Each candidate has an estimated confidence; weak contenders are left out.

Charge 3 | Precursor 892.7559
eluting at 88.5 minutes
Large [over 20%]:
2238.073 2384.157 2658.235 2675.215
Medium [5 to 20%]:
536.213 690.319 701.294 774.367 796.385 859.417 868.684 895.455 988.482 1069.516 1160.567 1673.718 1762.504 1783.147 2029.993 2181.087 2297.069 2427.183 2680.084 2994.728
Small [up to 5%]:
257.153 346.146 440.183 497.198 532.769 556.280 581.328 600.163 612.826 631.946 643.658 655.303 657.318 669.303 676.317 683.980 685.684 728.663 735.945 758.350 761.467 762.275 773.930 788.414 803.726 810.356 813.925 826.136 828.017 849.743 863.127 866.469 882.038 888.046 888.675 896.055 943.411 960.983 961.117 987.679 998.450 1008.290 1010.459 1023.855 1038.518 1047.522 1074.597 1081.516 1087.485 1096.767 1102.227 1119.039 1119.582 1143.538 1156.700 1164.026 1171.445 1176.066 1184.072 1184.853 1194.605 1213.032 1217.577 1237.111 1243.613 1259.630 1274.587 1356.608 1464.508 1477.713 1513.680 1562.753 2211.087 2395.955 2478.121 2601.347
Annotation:
| m/z | ion |
|---|---|
| 440.183 | b3 |
| 497.198 | b4 |
| 536.213 | b5-H2O |
| 701.294 | b6 |
| 849.743 | y22+++ |
| 895.455 | y15++ |
| 988.482 | y17++ |
| 1081.516 | y19-H2O++ |
| 1119.039 | y20++ |
| 1184.072 | y21-NH3++ |
| 2384.157 | y21 |
Ranked matches:
1. EYFGGFGEVESIELPM[Oxidation]DNKTNKR (about even)

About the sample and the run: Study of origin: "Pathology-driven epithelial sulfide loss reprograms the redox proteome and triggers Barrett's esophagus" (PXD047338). Biological source: Homo sapiens. Conditions of this sample: material: esophageal biopsy. Digested with trypsin. The instrument in this experiment was timsTOF Pro 2.